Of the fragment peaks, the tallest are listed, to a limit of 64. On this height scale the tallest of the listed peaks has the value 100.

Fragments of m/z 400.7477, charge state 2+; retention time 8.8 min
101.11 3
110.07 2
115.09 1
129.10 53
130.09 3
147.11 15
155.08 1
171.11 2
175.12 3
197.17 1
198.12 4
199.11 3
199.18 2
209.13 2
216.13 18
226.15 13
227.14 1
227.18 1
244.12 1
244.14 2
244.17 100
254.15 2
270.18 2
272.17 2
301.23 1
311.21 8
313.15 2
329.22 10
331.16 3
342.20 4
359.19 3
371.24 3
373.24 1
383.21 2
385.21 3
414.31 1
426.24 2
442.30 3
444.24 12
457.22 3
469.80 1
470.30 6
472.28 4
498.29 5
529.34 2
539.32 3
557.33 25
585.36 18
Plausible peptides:
- SKLIDPK | 99%
Mods: none
Chemical formula: C36H65N9O11
Theoretical neutral mass: 799.4804 Da
Share of listed intensity explained: 82%
Bonds covered: 5 of 6
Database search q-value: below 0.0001
Protein: Phosphoribosylformylglycinamidine cyclo-ligase (Amuc_0457, B2UNI3)
Residues: 167-173
Species: Akkermansia muciniphila
Precursor neutral mass: 799.481 Da
Order not fixed by the main ion series: S1-K2
Peak assignments:
* 101.11 = imm(K)
* 129.10 = y1-H2O
* 130.09 = y1-NH3
* 147.11 = y1
* 198.12 = b2-H2O
* 199.11 = b2-NH3
* 216.13 = b2
* 226.15 = y2-H2O
* 227.14 = y2-NH3
* 244.17 = y2
* 301.23 = a3
* 311.21 = b3-H2O
* 329.22 = b3
* 342.20 = int. LID
* 359.19 = y3
* 442.30 = b4
* 470.30 = int. KLID
* 472.28 = y4
* 539.32 = b5-H2O
* 557.33 = b5
* 585.36 = y5

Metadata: The sample derives from Akkermansia muciniphila ATCC BAA-835. The sample: strain: MucT (ATCC BAA-835); material: cells; medium: basal medium; treatment: vehicle control; time: 12 h. Enzyme: trypsin. Measured on Orbitrap Exploris 480 (HCD).